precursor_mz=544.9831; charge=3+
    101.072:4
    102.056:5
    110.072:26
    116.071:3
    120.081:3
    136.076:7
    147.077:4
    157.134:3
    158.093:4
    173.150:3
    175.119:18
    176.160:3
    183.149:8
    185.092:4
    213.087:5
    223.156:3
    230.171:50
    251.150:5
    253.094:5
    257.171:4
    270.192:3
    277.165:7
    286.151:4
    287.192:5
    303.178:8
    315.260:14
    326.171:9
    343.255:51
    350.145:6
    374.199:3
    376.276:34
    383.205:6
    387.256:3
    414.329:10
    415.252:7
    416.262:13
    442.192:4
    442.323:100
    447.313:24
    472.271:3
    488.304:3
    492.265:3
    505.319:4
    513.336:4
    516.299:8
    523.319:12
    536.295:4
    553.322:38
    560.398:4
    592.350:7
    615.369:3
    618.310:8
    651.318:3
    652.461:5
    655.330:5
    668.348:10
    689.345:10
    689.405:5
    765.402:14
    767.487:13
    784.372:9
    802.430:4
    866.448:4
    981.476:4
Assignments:
- imm(Q), 101.072
- imm(H), 110.072
- y1-NH3, 158.093
- y1, 175.119
- int(PD-CO), 185.092
- int(PD), 213.087
- int(HL-CO), 223.156
- tag ion, 230.171
- int(HL), 251.150
- int(DH), 253.094
- y4^2, 277.165
- y2-NH3, 286.151
- y2, 303.178
- a1, 315.260
- int(PID), 326.171
- b1, 343.255
- int(PDH), 350.145
- y6-H2O^2, 374.199
- y6^2, 383.205
- a2, 414.329
- y3, 416.262
- b2, 442.323
- y4-NH3, 536.295
- y4, 553.322
- y5-NH3, 651.318
- b4, 652.461
- y5, 668.348
- y6, 765.402
- b5, 767.487
- y7, 866.448
- y8, 981.476
Proposed sequence: (tmt)-LVPIDTPDHLQR (99%)
Calculated monoisotopic mass: 1631.9198 Da
Precursor mass error: +4.7 ppm
Matched intensity: 67%
Cleavages seen: 10 of 11
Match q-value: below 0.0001
Protein match: E3 ubiquitin-protein ligase HECTD3 (Hectd3, Q3U487)
Position in protein: 152-163
Organism: Mus musculus
Observed mass: 1631.927 Da
Order not fixed by the main ion series: P3-I4

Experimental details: Taxon: Mus musculus. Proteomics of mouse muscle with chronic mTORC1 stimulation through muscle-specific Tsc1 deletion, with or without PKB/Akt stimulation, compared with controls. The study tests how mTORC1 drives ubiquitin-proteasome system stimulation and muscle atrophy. The protease used was trypsin. Acquisition instrument: Q Exactive HF.